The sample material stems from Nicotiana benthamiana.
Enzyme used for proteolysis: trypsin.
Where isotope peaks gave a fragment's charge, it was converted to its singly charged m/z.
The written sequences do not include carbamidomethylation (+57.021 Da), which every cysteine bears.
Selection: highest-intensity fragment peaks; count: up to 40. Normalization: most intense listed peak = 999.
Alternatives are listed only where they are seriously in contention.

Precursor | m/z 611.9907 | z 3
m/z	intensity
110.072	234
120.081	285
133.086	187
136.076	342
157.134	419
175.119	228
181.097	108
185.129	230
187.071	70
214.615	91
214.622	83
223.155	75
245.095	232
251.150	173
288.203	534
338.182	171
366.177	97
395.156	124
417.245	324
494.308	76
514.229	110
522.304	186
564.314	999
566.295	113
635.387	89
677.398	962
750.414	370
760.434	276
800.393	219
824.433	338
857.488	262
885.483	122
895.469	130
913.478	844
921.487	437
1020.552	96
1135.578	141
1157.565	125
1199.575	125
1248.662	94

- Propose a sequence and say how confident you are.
    LASLHIDYPM[Oxidation]LFELR 99%

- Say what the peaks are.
  y4 564.314, y5 677.398, b8 913.478, y2 288.203, y7 921.487, a2 157.134, b7 750.414, imm. Y 136.076, y6 824.433, y3 417.245, imm. F 120.081, y6-CH4SO 760.434, y7-CH4SO 857.488, imm. H 110.072, internal-PM[Oxidation] 245.095, b2 185.129, y1 175.119, b5 522.304, internal-LH 251.150, internal-SLH 338.182, y9-CH4SO 1135.578, b8-H2O 895.469, y9 1199.575, b10 1157.565, a8 885.483, internal-HID 366.177, y8-CH4SO 1020.552, y10-CH4SO 1248.662, b6 635.387, a5 494.308, internal-LH-CO 223.155

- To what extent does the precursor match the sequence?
  Referenced to the computed m/z of 611.9904, the error is +0.4 ppm.

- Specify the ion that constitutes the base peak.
  The signal at m/z 564.314 is annotated y4: the last 4 residues (FELR), charge 1+.

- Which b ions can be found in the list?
  b2, b5, b6, b7, b8 and b10.